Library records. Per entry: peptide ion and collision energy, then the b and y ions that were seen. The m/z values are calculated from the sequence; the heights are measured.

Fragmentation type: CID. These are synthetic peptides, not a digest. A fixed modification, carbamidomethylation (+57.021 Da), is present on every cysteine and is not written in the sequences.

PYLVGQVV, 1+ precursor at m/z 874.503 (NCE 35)
261.123, 4% <b2>
374.207, 14% <b3>
473.276, 18% <b4>
501.303, 6% <y5>
530.297, 6% <b5>
614.387, 8% <y6>
658.356, 41% <b6>
757.424, 100% <b7>
777.451, 1% <y7>

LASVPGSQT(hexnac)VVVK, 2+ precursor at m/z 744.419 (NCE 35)
246.181, 2% <y2>
272.160, 3% <b3>
345.250, 3% <y3>
371.229, 16% <b4>
444.318, 1% <y4>
468.282, 1% <b5>
559.309, 50% <y9++>
608.843, 10% <y10++>
612.335, 1% <b7>
652.359, 7% <y11++>
687.877, 4% <y12++>
876.504, 1% <y6>
963.536, 1% <y7>
1020.557, 3% <y8>
1117.610, 100% <y9>
1216.678, 1% <y10>
1242.658, 1% <b11>
1341.726, 2% <b12>

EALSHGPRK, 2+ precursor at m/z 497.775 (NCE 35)
147.113, 4% <y1>
201.087, 13% <b2>
229.148, 2% <y4++>
269.635, 3% <b5++>
298.145, 17% <b6++>
303.214, 2% <y2>
314.171, 9% <b3>
341.193, 24% <y6++>
346.672, 2% <b7++>
397.735, 44% <y7++>
400.267, 15% <y3>
401.203, 10% <b4>
424.722, 95% <b8++>
433.254, 100% <y8++>
457.288, 69% <y4>
538.262, 17% <b5>
594.347, 35% <y5>
595.283, 23% <b6>
681.379, 33% <y6>
692.336, 3% <b7>
794.463, 8% <y7>
848.437, 20% <b8>
865.500, 8% <y8>

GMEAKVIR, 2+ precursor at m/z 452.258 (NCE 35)
175.119, 13% <y1>
189.069, 21% <b2>
258.187, 7% <y4++>
259.126, 4% <b5++>
288.203, 17% <y2>
293.705, 11% <y5++>
318.112, 13% <b3>
358.227, 27% <y6++>
365.202, 3% <b7++>
387.271, 50% <y3>
389.149, 10% <b4>
423.747, 100% <y7++>
515.366, 43% <y4>
517.244, 7% <b5>
586.404, 73% <y5>
616.312, 11% <b6>
715.446, 51% <y6>
729.396, 14% <b7>

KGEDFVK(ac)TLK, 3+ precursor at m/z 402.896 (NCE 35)
147.113, 11% <y1>
260.197, 11% <y2>
266.179, 14% <y4++>
289.134, 4% <b5++>
315.713, 24% <y5++>
338.669, 48% <b6++>
361.245, 18% <y3>
389.247, 4% <y6++>
423.721, 16% <b7++>
430.193, 13% <b4>
446.761, 6% <y7++>
474.245, 11% <b8++>
511.282, 4% <y8++>
530.787, 6% <b9++>
531.350, 100% <y4>
539.793, 3% <y9++>
577.262, 85% <b5>
630.419, 13% <y5>
676.330, 6% <b6>

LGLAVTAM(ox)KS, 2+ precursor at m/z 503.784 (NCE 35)
171.113, 7% <b2>
234.145, 8% <y2>
277.136, 2% <y5++>
284.197, 21% <b3>
355.234, 36% <b4>
381.180, 10% <y3>
418.731, 26% <y8++>
447.242, 5% <y9++>
451.262, 12% <b9++>
452.217, 33% <y4>
454.302, 79% <b5>
553.265, 100% <y5>
555.350, 14% <b6>
626.387, 6% <b7>
652.333, 73% <y6>
723.371, 51% <y7>
773.423, 16% <b8>
836.455, 9% <y8>
893.476, 10% <y9>
901.518, 2% <b9>

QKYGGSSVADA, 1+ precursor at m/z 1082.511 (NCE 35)
420.224, 5% <b3>
462.219, 4% <y5>
606.273, 4% <y7>
663.294, 18% <y8>
708.331, 1% <b7>
807.400, 38% <b8>
826.358, 71% <y9>
878.437, 16% <b9>
954.453, 3% <y10>
993.464, 100% <b10>

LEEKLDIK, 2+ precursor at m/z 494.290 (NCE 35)
147.113, 1% <y1>
243.134, 39% <b2>
260.197, 3% <y2>
364.695, 2% <b6++>
372.177, 8% <b3>
373.226, 2% <y6++>
421.237, 2% <b7++>
437.748, 3% <y7++>
488.308, 10% <y4>
616.403, 25% <y5>
728.383, 3% <b6>
745.445, 100% <y6>
841.467, 2% <b7>
874.488, 6% <y7>

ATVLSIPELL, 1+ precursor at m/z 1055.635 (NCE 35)
385.245, 2% <b4>
471.281, 100% <y4>
472.277, 5% <b5>
584.365, 8% <y5>
585.361, 43% <b6>
671.397, 10% <y6>
682.413, 2% <b7>
784.482, 8% <y7>
811.456, 14% <b8>
883.550, 3% <y8>
924.540, 67% <b9>

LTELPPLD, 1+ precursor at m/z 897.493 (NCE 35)
344.182, 6% <y3>
441.234, 100% <y4>
554.318, 11% <y5>
651.371, 2% <b6>
683.361, 1% <y6>
764.455, 23% <b7>

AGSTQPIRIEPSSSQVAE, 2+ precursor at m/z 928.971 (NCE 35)
445.204, 3% <b5>
446.225, 2% <y4>
527.288, 2% <b10++>
533.257, 2% <y5>
601.804, 1% <y11++>
619.330, 2% <b12++>
620.289, 2% <y6>
655.341, 5% <b7>
658.346, 2% <y12++>
706.362, 4% <b14++>
707.321, 3% <y7>
770.392, 30% <b15++>
804.373, 68% <y8>
811.442, 34% <b8>
819.926, 100% <b16++>
821.426, 18% <y15++>
855.444, 79% <b17++>
864.942, 4% <y16++>
893.453, 2% <y17++>
1046.500, 4% <y10>
1053.569, 96% <b10>
1150.621, 3% <b11>
1202.601, 11% <y11>
1237.654, 5% <b12>
1324.686, 6% <b13>
1411.718, 5% <b14>
1412.738, 22% <y13>
1539.776, 4% <b15>
1540.797, 5% <y14>

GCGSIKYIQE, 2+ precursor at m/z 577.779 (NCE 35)
218.059, 9% <b2>
275.081, 2% <b3>
276.119, 26% <y2>
302.150, 2% <b6++>
362.113, 7% <b4>
389.203, 6% <y3>
440.223, 10% <b8++>
440.742, 3% <y7++>
469.253, 4% <y8++>
475.197, 23% <b5>
504.253, 59% <b9++>
549.268, 7% <y9++>
552.266, 17% <y4>
603.292, 8% <b6>
680.361, 28% <y5>
766.355, 13% <b7>
793.445, 13% <y6>
879.439, 100% <b8>
880.477, 37% <y7>
937.499, 30% <y8>
1007.498, 47% <b9>

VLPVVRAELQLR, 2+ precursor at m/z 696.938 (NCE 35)
213.160, 3% <b2>
288.203, 6% <y2>
310.213, 4% <b3>
365.216, 2% <y6++>
409.281, 3% <b4>
416.262, 8% <y3>
432.769, 1% <b8++>
443.267, 4% <y7++>
489.311, 2% <b9++>
492.801, 4% <y8++>
508.349, 2% <b5>
529.346, 77% <y4>
542.335, 3% <y9++>
553.340, 3% <b10++>
590.862, 100% <y10++>
609.882, 3% <b11++>
647.404, 15% <y11++>
658.388, 14% <y5>
664.450, 42% <b6>
729.425, 47% <y6>
735.488, 6% <b7>
864.530, 65% <b8>
885.526, 3% <y7>
977.614, 9% <b9>
984.595, 3% <y8>
1083.663, 1% <y9>
1105.673, 19% <b10>
1180.716, 7% <y10>
1218.757, 38% <b11>

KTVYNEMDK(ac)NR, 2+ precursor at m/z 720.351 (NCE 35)
230.150, 4% <b2>
289.162, 9% <y2>
329.218, 6% <b3>
417.692, 3% <y6++>
459.267, 100% <y3>
474.714, 10% <y7++>
492.282, 14% <b4>
556.245, 15% <y8++>
574.294, 40% <y4>
576.274, 2% <b9++>
605.780, 2% <y9++>
606.325, 6% <b5>
633.295, 2% <b10++>
656.304, 16% <y10++>
705.335, 63% <y5>
735.367, 7% <b6>
834.377, 51% <y6>
866.408, 10% <b7>
948.420, 85% <y7>
981.435, 73% <b8>
1111.484, 99% <y8>
1151.540, 8% <b9>
1210.552, 61% <y9>
1265.583, 7% <b10>
1311.600, 61% <y10>